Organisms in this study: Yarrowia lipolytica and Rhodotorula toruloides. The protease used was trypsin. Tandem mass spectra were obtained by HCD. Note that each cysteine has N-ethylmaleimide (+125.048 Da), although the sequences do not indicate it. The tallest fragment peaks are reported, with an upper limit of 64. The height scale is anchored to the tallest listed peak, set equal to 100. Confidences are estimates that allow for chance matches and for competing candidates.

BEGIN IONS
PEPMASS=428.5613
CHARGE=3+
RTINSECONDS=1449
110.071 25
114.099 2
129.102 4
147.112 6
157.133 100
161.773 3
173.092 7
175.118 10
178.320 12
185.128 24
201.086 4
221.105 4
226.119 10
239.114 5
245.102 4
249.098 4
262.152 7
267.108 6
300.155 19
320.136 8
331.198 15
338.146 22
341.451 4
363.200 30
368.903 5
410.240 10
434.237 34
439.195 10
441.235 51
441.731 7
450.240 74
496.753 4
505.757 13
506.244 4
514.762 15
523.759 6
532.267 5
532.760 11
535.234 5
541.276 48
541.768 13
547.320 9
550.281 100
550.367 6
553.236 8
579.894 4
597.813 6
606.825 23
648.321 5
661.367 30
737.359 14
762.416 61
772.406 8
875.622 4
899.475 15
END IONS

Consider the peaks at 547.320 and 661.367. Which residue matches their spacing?
A difference of 114.047 is observed; it matches asparagine (N), residue mass 114.043.

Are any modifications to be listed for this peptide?
No, nothing to report.

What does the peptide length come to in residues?
12 residues in total.

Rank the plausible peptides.
ALAEHTNLATSR (0.99)

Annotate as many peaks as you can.
- a2, 157.133
- y10^2, 550.281
- y8^2, 450.240
- y7, 762.416
- y8-H2O^2, 441.235
- y10-H2O^2, 541.276
- y4, 434.237
- y3, 363.200
- y6, 661.367
- imm(H), 110.071
- b2, 185.128
- y11^2, 606.825
- int. AEH, 338.146
- y8, 899.475
- y9^2, 514.762
- b7, 737.359
- y10-NH3^2, 541.768
- y9-H2O^2, 505.757
- y1, 175.118
- int. AEHT, 439.195
- y5, 547.320
- int. AEH-H2O, 320.136
- y2, 262.152
- int. AT, 173.092
- y8-NH3^2, 441.731
- int. EH, 267.108
- y11-H2O^2, 597.813
- int. HT, 239.114
- int. EH-H2O, 249.098
- y9-NH3^2, 506.244
- int. HT-H2O, 221.105
- int. AE, 201.086

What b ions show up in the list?
b2 and b7.

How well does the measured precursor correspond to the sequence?
Calculated m/z: 428.5616; error: -0.7 ppm.

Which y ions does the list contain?
y1, y2, y3, y4, y5, y6, y7, y8, y9, y10 and y11.